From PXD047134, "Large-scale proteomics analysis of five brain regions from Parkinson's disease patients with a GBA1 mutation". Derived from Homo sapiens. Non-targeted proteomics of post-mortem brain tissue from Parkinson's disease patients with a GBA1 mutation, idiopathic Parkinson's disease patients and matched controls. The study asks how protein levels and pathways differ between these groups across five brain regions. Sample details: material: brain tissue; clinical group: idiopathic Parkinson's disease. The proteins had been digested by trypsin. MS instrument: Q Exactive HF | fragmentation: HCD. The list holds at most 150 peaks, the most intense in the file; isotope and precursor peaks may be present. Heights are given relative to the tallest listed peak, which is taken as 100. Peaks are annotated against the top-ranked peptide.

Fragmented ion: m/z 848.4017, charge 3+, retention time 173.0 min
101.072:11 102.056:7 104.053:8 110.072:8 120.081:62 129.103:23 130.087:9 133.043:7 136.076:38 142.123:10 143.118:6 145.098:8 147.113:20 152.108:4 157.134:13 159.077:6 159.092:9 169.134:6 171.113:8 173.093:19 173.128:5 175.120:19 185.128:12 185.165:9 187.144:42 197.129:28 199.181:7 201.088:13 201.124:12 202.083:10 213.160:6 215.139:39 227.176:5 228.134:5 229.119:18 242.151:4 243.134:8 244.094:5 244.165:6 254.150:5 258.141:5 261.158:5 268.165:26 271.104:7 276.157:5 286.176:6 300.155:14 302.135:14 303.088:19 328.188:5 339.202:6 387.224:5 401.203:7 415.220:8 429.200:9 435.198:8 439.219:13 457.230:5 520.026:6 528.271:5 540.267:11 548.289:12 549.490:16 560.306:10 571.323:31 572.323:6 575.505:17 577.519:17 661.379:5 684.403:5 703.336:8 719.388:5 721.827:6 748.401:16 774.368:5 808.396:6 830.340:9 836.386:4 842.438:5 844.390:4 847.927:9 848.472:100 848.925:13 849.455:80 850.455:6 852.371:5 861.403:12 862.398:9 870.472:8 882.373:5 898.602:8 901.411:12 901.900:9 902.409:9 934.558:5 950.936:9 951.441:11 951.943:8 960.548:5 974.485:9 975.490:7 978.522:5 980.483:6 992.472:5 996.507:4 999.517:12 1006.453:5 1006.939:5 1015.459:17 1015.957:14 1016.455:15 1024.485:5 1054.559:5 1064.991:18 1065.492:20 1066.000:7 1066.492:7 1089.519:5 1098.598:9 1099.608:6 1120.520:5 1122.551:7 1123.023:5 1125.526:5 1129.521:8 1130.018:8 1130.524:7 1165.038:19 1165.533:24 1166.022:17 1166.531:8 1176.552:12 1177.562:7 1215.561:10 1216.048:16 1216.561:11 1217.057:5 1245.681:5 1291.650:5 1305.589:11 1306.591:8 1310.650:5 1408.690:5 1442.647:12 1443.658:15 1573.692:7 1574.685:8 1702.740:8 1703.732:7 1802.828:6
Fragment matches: y1 +K at 147.113, y2 +E at 276.157, y3 +Y at 439.219, y4 +T at 540.267, y5 +Y at 703.336, y6 +A at 774.368, y7 +S at 861.403, y8 +I at 974.485, y9 +D at 1089.519, y10 +S at 1176.552, y11 +E at 1305.589, y12 +H at 1442.647, y12²⁺ at 721.827, y13 +M at 1573.692, y14 +E at 1702.740, y15²⁺ +V at 901.411, y16²⁺ +V at 950.936, y17²⁺ +E at 1015.459, y18²⁺ +V at 1064.991, y19²⁺ +E at 1129.521, y20²⁺ +A at 1165.038, y21²⁺ +T at 1215.561, b2 +IT at 215.139, b3 +A at 286.176, b4 +E at 415.220, y1-H2O at 129.103, y1-NH3 at 130.087, y2-H2O at 258.141, y17-H2O²⁺ at 1006.453, y17-NH3²⁺ at 1006.939, y19-H2O²⁺ at 1120.520, b2-H2O at 197.129, b3-H2O at 268.165, b20-H2O²⁺ at 1125.526, a2 at 187.144, a4 at 387.224, int. TAE at 302.135, int. VEV at 328.188, int. TAEV at 401.203, int. AEVE at 429.200, int. EVEV at 457.230, Imm-E at 102.056, Imm-M at 104.053, Imm-H at 110.072, Imm-Y at 136.076, y16²⁺+i at 951.441, y16²⁺+2i at 951.943, y8+i at 975.490, y17²⁺+i at 1015.957, y17²⁺+2i at 1016.455, y18²⁺+i at 1065.492, y18²⁺+2i at 1066.000, y19²⁺+i at 1130.018, y19²⁺+2i at 1130.524, y20²⁺+i at 1165.533, y10+i at 1177.562, y11+i at 1306.591, y12+i at 1443.658, y13+i at 1574.685, y14+i at 1703.732
Sequences that fit:
  ITAEVEVVEMHESDISAYTYEK | 0.99
Molecular formula: C111H171N25O41S; Mass error: +1.9 ppm; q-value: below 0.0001; Protein's organism: Homo sapiens; Observed mass: 2542.183 Da
Likely co-fragmented peptide: LADQC[Carbamidomethyl]TGLQGFLVFHSFGGGTGSGFTSLLMER (4+, m/z 848.41): y1 at 175.120, b2 at 185.128, b3 at 300.155, y4 at 548.289, y6 at 748.401, y7 at 849.455